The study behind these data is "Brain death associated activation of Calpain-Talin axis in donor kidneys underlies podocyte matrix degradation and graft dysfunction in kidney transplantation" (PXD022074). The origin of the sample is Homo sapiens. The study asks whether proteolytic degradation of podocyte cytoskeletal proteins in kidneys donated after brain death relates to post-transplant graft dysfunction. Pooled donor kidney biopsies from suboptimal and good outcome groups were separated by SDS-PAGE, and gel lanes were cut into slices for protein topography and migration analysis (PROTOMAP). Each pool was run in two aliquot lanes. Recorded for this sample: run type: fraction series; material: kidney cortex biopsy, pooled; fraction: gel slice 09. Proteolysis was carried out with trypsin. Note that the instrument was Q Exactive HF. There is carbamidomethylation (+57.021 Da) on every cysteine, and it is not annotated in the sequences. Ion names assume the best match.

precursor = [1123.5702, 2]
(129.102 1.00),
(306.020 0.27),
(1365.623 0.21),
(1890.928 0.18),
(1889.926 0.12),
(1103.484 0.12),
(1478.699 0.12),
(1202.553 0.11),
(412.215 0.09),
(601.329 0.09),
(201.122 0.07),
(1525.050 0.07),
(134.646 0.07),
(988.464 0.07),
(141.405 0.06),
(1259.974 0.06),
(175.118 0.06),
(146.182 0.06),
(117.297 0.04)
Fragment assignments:
- y1 +R, 175.118
- y5, 601.329
- y9, 988.464
- y10 +D, 1103.484
- y11 +V, 1202.553
- y12 +Y, 1365.623
- y13 +L, 1478.699
- y17, 1889.926
- a2, 201.122
- int PSNI, 412.215
- y17 13C, 1890.928
Putative IDs:
1. DLKPSNILYVDESGNPESIR 90%
Modified residues: none
Chemical formula: C97H156N26O35
Calculated monoisotopic mass: 2245.1226 Da
Bonds covered: 8 of 19
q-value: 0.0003
From protein: Ribosomal protein S6 kinase alpha-3 (RPS6KA3, P51812)
Species: Homo sapiens
Measured neutral mass: 2245.126 Da
Order taken from the database: D1-K3, P4-I7, E12-N15, P16-I19